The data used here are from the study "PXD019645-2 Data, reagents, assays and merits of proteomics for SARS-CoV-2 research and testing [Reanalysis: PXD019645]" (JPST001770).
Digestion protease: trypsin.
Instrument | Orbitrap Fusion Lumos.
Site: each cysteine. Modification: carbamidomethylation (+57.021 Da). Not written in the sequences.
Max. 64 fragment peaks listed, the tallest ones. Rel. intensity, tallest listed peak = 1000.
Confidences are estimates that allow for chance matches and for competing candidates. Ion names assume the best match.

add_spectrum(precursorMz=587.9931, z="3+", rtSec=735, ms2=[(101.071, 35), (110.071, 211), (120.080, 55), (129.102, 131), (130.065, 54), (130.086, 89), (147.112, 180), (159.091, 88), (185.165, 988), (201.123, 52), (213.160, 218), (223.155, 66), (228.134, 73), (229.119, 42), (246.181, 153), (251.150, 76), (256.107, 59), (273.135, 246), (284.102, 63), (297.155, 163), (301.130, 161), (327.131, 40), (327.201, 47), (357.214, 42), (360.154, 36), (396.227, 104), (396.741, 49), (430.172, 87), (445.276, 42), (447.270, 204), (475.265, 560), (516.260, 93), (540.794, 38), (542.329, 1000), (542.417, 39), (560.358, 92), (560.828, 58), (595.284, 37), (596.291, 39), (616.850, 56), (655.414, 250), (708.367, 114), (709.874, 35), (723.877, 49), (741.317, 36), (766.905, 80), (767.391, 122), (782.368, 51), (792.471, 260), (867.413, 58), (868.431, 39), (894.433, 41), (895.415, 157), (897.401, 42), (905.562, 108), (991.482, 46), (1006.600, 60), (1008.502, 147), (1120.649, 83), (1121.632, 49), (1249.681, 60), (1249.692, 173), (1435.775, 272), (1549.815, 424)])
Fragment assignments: {"147.112": "y1", "246.181": "y2", "445.276": "y4", "542.329": "y5", "655.414": "y6", "792.471": "y7", "396.741": "y7 2+", "905.562": "y8", "1006.600": "y9", "1120.649": "y10", "560.828": "y10 2+", "1249.692": "y11", "1435.775": "y12", "1549.815": "y13", "213.160": "b2", "327.201": "b3", "129.102": "y1-H2O", "130.086": "y1-NH3", "357.214": "y3-NH3", "709.874": "y12-NH3 2+", "766.905": "y13-NH3 2+", "185.165": "a2", "223.155": "int. LH-CO", "228.134": "int. IN", "251.150": "int. LH", "273.135": "int. NW-CO", "297.155": "int. PAQ", "301.130": "int. NW", "396.227": "int. PAQV", "430.172": "int. NWE", "101.071": "imm(Q)", "110.071": "imm(H)", "159.091": "imm(W)"}
Peptide candidates: {"VINWENTLHIPAQVK": "99%"}
PTMs: none
Chemical formula: C81H128N22O22
Mass error: +0.1 ppm
Bond coverage: 12 of 14